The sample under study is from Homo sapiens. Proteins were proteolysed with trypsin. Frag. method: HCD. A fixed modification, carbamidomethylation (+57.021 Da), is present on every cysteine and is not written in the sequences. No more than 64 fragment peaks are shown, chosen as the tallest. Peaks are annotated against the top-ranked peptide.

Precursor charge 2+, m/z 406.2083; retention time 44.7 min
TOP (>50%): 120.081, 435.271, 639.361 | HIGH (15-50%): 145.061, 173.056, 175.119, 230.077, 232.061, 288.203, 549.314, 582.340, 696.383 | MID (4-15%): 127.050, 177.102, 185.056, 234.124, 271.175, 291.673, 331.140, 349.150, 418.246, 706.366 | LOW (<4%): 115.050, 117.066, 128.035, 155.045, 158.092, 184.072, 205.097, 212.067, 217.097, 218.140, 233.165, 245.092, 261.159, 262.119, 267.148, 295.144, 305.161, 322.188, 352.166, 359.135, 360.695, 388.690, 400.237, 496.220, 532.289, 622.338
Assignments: {"175.12": "y1 +R", "288.20": "y2 +L", "435.27": "y3 +F", "582.34": "y4 +F", "291.67": "y4++", "639.36": "y5 +G", "696.38": "y6 +G", "173.06": "b2 +N[Deamidated]G", "230.08": "b3 +G", "158.09": "y1-NH3", "271.18": "y2-NH3", "418.25": "y3-NH3", "622.34": "y5-NH3", "155.05": "b2-H2O", "212.07": "b3-H2O", "359.14": "b4-H2O", "145.06": "a2", "115.05": "int(GG)", "177.10": "int(GF-CO)", "205.10": "int(GF)", "233.17": "int(FL-CO)", "261.16": "int(FL)", "262.12": "int(GGF)", "267.15": "int(FF-CO)", "295.14": "int(FF)", "352.17": "int(GFF)", "120.08": "imm F"}
Possible sequences:
1. N[Deamidated]GGFFLR, near certain
Calculated monoisotopic mass: 810.4024 Da
Cleavages seen: 6 of 6
From protein: Fibroblast growth factor 2 (FGF2, P09038)
Position in protein: 169-175
Species: Homo sapiens